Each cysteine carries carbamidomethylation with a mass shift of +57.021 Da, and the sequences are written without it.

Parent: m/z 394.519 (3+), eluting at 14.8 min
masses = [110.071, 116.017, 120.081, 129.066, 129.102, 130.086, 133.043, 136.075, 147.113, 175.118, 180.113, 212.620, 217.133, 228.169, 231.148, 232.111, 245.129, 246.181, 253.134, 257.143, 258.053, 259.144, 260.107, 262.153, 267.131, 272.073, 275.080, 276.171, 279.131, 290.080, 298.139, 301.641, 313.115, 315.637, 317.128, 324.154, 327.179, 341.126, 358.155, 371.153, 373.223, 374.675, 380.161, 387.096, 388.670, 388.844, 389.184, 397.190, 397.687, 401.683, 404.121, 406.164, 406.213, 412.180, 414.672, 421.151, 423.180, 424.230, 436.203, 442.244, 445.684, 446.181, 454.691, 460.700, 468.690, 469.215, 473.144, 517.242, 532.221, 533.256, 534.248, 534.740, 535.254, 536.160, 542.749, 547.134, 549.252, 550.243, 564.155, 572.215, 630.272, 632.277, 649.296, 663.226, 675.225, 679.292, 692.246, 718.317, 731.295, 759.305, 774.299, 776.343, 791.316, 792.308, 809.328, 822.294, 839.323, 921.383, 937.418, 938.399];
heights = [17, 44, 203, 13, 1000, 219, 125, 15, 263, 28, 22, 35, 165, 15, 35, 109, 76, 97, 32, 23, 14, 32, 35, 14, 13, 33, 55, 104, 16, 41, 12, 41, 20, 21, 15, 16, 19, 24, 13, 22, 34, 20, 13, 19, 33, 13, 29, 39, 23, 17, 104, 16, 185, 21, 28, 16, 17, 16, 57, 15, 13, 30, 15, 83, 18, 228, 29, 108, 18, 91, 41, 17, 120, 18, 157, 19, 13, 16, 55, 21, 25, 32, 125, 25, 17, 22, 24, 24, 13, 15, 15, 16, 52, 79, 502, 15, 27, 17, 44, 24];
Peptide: PFKCNECVK [0.99]
Mods: only the fixed ones | Formula: C50H80N14O15S2 | Monoisotopic mass: 1180.5369 Da | Share of listed intensity explained: 80% | Bond coverage: 8 of 8 | Precursor neutral mass: 1180.535 Da | Order taken from the database: none
Fragment matches:
m/z 120.08: imm F
m/z 129.10: y1-18
m/z 130.09: y1-17
m/z 133.04: imm C(cam)
m/z 147.11: y1
m/z 217.13: a2
m/z 228.17: y2-18
m/z 232.11: internal CV-28
m/z 245.13: b2
m/z 246.18: y2
m/z 260.11: internal CV
m/z 267.13: b4^2
m/z 272.07: internal EC-18
m/z 275.08: internal CN
m/z 276.17: internal FK
m/z 290.08: internal EC
m/z 315.64: b5-17^2
m/z 324.15: b5^2
m/z 373.22: b3
m/z 380.16: b6-17^2
m/z 388.67: b6^2
m/z 388.84: precursor-17^3
m/z 389.18: y3-17
m/z 404.12: internal CNE
m/z 406.21: y3
m/z 436.20: internal FKC
m/z 460.70: y7-17^2
m/z 468.69: b7^2
m/z 469.22: y7^2
m/z 517.24: y4-18
m/z 532.22: internal KCNE
m/z 533.26: b4
m/z 535.25: y4
m/z 542.75: y8^2
m/z 550.24: internal FKCN
m/z 564.16: internal CNEC
m/z 630.27: b5-17
m/z 632.28: y5-17
m/z 649.30: y5
m/z 759.31: b6-17
m/z 776.34: b6
m/z 791.32: y6-18
m/z 792.31: y6-17
m/z 809.33: y6
m/z 937.42: y7

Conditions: Conditions of this sample: run type: standard. Tandem mass spectra were obtained by HCD. Source: synthetic peptides.